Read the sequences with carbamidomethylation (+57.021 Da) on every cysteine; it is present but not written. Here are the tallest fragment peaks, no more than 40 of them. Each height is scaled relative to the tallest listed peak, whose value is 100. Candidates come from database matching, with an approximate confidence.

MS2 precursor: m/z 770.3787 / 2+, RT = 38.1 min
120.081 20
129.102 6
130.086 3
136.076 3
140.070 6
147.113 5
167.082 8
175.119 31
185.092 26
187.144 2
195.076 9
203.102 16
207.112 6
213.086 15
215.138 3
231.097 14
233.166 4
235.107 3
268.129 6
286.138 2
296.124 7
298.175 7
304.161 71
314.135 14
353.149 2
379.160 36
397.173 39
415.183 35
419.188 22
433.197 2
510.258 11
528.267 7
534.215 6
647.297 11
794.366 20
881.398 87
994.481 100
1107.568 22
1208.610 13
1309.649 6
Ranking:
- ETTTIISFLDDER 99%
PTMs: none | Share of listed intensity explained: 74% | Protein: Heat shock protein (LMXM_18_1370, E9ARS1) | Protein's organism: Leishmania mexicana | Neutral mass: 1538.743 Da | Order not fixed by the main ion series: E1-T2
Assignments:
175.119	y1+
304.161	y2+
419.188	y3+
534.215	y4+
647.297	y5+
794.366	y6+
881.398	y7+
994.481	y8+
1107.568	y9+
1208.610	y10+
231.097	b2+
433.197	b4+
213.086	b2-H2O+
314.135	b3-H2O+
415.183	b4-H2O+
528.267	b5-H2O+
203.102	a2+
187.144	int. TI-CO
207.112	int. SF-CO
215.138	int. TI
235.107	int. SF
120.081	imm(F)

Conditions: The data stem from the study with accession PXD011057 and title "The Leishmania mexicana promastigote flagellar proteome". The sample was sourced from Leishmania mexicana MHOM/GT/2001/U1103. Conditions of this sample: run type: fraction series; time: promastigote stage; material: deflagellated cell bodies; extract: detergent-soluble (1% octylglucoside supernatant); fraction: gel slice 3. Proteins were cut into peptides with trypsin. Run on Q Exactive.